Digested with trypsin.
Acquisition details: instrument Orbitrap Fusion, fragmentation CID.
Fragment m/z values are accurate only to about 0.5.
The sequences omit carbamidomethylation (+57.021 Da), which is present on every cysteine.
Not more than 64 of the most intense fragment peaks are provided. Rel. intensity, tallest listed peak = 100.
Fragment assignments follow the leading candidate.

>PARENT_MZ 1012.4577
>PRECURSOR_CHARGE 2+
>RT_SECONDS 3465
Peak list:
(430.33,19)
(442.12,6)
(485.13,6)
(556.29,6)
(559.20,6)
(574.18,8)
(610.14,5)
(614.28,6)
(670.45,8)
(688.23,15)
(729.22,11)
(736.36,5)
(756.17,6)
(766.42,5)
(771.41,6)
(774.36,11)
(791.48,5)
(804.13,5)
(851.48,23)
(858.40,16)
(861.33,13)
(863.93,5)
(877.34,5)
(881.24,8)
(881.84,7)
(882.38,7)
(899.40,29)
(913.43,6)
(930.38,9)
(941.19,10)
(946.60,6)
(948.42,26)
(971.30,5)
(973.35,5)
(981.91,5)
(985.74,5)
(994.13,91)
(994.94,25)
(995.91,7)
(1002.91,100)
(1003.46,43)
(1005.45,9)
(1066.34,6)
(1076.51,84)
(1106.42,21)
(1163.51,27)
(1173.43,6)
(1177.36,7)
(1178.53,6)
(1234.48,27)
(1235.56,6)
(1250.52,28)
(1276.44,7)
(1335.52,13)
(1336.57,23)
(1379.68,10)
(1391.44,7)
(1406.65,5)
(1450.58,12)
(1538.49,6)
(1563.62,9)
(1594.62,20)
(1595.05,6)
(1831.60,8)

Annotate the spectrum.
430.33,y4
559.20,y5
688.23,y6
851.48,y7
1076.51,y10
1163.51,y11
1250.52,y12
1379.68,y13
1450.58,y14
1563.62,y15
574.18,b6
774.36,b8
861.33,b9
948.42,b10
1173.43,b13
1336.57,b14
1594.62,b16
556.29,b6-H2O
930.38,b10-H2O
1003.46,prec-H2O^2

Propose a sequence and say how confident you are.
SSASQLAESSPGAYEEPASR, probability 99%

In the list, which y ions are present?
y4, y5, y6, y7, y10, y11, y12, y13, y14 and y15.

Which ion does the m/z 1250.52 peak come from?
m/z 1250.52 corresponds to y12, i.e. the last 12 residues (SSPGAYEEPASR), charge 1+.

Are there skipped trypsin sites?
No, none.